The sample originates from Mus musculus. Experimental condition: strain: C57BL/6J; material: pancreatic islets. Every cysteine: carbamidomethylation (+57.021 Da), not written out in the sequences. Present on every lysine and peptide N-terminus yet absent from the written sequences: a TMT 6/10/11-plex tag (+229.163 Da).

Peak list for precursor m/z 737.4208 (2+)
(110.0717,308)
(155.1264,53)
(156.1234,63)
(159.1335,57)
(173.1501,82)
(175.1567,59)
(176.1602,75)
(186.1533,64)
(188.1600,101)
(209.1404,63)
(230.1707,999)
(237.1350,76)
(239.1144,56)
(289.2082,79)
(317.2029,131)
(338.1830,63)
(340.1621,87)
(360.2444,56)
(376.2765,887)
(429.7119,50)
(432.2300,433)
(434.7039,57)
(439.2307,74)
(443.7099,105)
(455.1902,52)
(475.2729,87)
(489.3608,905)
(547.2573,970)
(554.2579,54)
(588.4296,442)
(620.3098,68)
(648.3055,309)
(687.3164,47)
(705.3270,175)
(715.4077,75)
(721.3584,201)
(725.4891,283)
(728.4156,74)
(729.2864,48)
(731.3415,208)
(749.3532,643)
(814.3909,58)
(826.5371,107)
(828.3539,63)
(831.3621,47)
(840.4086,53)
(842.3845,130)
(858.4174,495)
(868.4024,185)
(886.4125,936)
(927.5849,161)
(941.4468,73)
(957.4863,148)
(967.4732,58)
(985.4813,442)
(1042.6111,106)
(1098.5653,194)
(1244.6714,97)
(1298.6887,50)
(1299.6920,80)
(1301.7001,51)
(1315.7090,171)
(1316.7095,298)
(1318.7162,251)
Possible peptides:
- SDN[Deamidated]TTHVIK - 99%
Modifications: deamidation on N3
Monoisotopic mass: 1472.8241 Da
Bond coverage: 8 of 8
Species: Mus musculus
Neutral mass: 1472.827 Da
Stretches of unproven order: none
Interpreted peaks: 110.0717 [immonium H] | 209.1404 [int. HV-CO] | 230.1707 [intact tag] | 237.1350 [int. HV] | 239.1144 [int. TH] | 289.2082 [a1] | 317.2029 [b1] | 338.1830 [int. THV] | 340.1621 [int. TTH] | 376.2765 [y1] | 432.2300 [b2] | 434.7039 [b6-H2O++] | 439.2307 [int. TTHV] | 443.7099 [b6++] | 455.1902 [int. N[Deamidated]TTH] | 489.3608 [y2] | 547.2573 [b3] | 588.4296 [y3] | 620.3098 [a4] | 648.3055 [b4] | 721.3584 [a5] | 725.4891 [y4] | 728.4156 [precursor-H2O++] | 731.3415 [b5-H2O] | 749.3532 [b5] | 826.5371 [y5] | 858.4174 [a6] | 868.4024 [b6-H2O] | 886.4125 [b6] | 927.5849 [y6] | 957.4863 [a7] | 967.4732 [b7-H2O] | 985.4813 [b7] | 1042.6111 [y7] | 1098.5653 [b8]